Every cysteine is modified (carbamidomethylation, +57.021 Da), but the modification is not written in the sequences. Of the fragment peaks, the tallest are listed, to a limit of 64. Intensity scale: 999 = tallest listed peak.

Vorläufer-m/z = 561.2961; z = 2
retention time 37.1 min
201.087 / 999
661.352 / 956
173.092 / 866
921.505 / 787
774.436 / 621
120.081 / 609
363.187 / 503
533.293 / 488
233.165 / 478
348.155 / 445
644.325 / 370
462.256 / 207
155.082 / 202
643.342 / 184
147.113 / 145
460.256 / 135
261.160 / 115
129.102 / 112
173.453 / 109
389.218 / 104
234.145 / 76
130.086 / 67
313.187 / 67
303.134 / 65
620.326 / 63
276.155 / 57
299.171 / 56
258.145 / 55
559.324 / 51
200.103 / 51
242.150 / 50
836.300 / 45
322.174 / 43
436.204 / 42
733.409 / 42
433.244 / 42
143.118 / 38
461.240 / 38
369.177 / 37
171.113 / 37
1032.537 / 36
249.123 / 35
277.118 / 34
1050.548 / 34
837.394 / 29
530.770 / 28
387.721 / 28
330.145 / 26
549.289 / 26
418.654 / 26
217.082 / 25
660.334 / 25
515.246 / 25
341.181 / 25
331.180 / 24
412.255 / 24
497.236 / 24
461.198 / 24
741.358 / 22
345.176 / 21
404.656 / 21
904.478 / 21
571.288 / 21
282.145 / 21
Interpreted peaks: 120.08 [imm F] | 129.10 [y(1)-18] | 130.09 [y(1)-17] | 143.12 [int AV-28] | 147.11 [y(1)] | 171.11 [int AV] | 173.09 [a(2)] | 200.10 [int QA] | 201.09 [b(2)] | 217.08 [int SE] | 233.17 [int FI-28] | 242.15 [int IQ] | 249.12 [int EF-28] | 258.15 [y(2)-18] | 261.16 [int FI] | 276.16 [y(2)] | 277.12 [int EF] | 299.17 [int QAV] | 313.19 [int IQA] | 322.17 [y(6)-18^2] | 330.15 [b(3)-18] | 331.18 [y(6)^2] | 345.18 [y(3)-18] | 348.16 [b(3)] | 363.19 [y(3)] | 387.72 [y(7)^2] | 389.22 [int FIQ] | 412.26 [int IQAV] | 433.24 [a(4)] | 460.26 [int FIQA] | 461.24 [b(4)] | 462.26 [y(4)] | 533.29 [y(5)] | 571.29 [b(5)-18] | 643.34 [y(6)-18] | 644.33 [y(6)-17] | 660.33 [b(6)] | 661.35 [y(6)] | 774.44 [y(7)] | 904.48 [y(8)-17] | 921.51 [y(8)] | 1032.54 [y(9)-18] | 1050.55 [y(9)]
Leading candidate: AEFIQAVSEK
Probability correct: 99%
Alternative assignments: -
Formula: C50H80N12O17 | Theoretical neutral mass: 1120.5764 Da | Precursor error: +1.1 ppm | Matched intensity: 90% | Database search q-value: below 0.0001 | Residues whose order the peaks leave open: none

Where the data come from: Organisms in this study: Sulfurospirillum multivorans and Sulfurospirillum cavolei NBRC 109482. Recorded for this sample: material: cells; extract: crude extract, short SDS gel cleanup. Cleavage enzyme: trypsin. MS/MS on Orbitrap Fusion, fragmentation by HCD.